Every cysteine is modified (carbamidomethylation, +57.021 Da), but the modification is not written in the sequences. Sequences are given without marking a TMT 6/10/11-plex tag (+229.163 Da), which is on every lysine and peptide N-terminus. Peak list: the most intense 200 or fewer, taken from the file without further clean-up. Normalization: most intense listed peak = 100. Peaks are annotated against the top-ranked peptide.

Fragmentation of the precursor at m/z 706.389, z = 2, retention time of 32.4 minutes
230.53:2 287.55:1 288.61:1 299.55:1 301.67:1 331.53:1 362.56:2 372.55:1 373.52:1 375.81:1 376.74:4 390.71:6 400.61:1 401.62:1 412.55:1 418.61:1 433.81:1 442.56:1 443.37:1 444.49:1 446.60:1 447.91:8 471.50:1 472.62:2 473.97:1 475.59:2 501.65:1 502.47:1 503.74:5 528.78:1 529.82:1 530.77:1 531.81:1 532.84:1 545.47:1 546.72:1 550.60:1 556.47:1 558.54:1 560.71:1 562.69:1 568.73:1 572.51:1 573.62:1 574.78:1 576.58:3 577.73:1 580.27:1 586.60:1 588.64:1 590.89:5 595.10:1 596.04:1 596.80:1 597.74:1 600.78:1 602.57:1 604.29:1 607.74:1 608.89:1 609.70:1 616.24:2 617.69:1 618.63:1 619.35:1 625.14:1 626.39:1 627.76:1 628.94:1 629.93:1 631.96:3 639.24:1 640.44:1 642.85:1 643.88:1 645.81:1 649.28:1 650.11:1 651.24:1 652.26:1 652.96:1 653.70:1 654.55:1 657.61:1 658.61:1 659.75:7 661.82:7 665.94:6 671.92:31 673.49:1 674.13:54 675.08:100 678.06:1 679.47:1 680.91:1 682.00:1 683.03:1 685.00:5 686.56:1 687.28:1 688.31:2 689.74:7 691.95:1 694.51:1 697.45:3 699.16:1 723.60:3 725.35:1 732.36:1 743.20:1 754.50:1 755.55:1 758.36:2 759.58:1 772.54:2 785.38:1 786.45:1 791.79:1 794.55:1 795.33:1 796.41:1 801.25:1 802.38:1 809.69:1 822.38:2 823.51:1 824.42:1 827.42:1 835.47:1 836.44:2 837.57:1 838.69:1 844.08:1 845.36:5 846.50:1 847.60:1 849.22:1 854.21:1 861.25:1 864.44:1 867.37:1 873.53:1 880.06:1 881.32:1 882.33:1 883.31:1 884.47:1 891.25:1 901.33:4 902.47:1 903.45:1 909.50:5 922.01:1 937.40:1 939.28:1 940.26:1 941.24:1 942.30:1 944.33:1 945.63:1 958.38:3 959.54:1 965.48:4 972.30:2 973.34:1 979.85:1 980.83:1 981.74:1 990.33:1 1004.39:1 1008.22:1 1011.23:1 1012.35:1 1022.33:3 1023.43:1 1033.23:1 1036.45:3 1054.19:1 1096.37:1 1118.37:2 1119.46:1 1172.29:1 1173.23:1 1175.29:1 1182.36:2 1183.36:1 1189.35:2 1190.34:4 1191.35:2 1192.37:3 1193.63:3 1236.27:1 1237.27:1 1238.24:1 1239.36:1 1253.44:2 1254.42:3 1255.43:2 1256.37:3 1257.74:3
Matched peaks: 576.58: y3, 723.60: y4, 909.50: y6, 689.74: b4, 965.48: b6, 577.73: y3 isotope
Potential peptides:
1. CLSVM[Oxidation]EAK | 0.90
Molecular formula: C54[13C]8H108N12[15N]2O18S2
Monoisotopic mass: 1410.7617 Da
Explained intensity: 6%
Neutral mass: 1410.763 Da

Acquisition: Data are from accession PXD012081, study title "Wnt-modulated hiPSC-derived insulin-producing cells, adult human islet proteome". The material is from Homo sapiens. The sample: run type: fraction series; material: hiPSC-derived pancreatic endocrine cells and adult pancreatic islets (mixed in TMT pool); extract: basic pH reversed-phase peptide fraction. Protease for the digest: trypsin. Tandem mass spectra were obtained on Orbitrap Fusion by means of CID fragmentation. The fragment scans are low resolution (about ±0.5 m/z).